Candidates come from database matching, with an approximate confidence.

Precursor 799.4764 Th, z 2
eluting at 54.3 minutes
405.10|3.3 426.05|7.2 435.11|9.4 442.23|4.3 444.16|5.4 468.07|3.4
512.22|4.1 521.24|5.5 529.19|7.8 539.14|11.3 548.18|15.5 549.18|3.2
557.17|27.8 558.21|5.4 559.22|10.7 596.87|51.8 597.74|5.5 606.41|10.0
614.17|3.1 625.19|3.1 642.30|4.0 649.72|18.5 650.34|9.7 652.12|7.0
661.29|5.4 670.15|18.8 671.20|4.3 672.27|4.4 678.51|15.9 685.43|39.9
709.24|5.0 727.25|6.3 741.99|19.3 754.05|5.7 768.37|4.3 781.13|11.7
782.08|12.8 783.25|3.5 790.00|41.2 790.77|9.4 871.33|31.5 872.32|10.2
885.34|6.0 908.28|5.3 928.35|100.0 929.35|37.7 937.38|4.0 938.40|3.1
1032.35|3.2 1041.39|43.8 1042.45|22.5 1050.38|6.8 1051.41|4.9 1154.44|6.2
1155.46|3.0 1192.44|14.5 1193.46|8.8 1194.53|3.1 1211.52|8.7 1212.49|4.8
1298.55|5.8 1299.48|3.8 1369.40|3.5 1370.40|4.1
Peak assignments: 426.05 = b(5)-H2O | 435.11 = y(3) | 444.16 = b(5) | 521.24 = y(9)²⁺ | 529.19 = a(6) | 539.14 = b(6)-H2O | 548.18 = y(4) | 549.18 = y(4)+i | 557.17 = b(6) | 558.21 = b(6)+i | 606.41 = y(11)²⁺ | 642.30 = a(7) | 649.72 = y(12)²⁺ | 652.12 = b(7)-H2O | 661.29 = y(5) | 670.15 = b(7) | 671.20 = b(7)+i | 685.43 = y(13)²⁺ | 709.24 = b(8)-H2O | 727.25 = b(8) | 741.99 = y(14)²⁺ | 790.00 = precursor-H2O²⁺ | 871.33 = y(7) | 872.32 = y(7)+i | 928.35 = y(8) | 929.35 = y(8)+i | 937.38 = b(10) | 1032.35 = b(11)-H2O | 1041.39 = y(9) | 1042.45 = y(9)+i | 1050.38 = b(11) | 1051.41 = b(11)+i | 1211.52 = y(11) | 1212.49 = y(11)+i | 1298.55 = y(12) | 1299.48 = y(12)+i
Hits: {"DIASGLIGPLILC[Carbamidomethyl]KK": 0.90}
Calculated mass: 1596.9273 Da
Precursor mass error: +6.8 ppm
Matched intensity: 72%
Backbone bonds with an ion: 11 of 14
From protein: Ceruloplasmin (Cp, Q61147)
Organism: Mus musculus
Order not fixed by the main ion series: P9-L10, C13-K15

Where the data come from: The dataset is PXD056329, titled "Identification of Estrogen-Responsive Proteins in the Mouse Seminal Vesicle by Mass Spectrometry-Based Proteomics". Sample: Mus musculus. Conditions of this sample: strain: CD-1; material: seminal vesicle; health: orchidectomized; treatment: vehicle (corn oil); time: 5 days daily injection, 24 h after last dose. Proteins were proteolysed with trypsin. The spectra were recorded on LTQ Orbitrap Velos. Expect fragment mass errors of up to 0.5 m/z.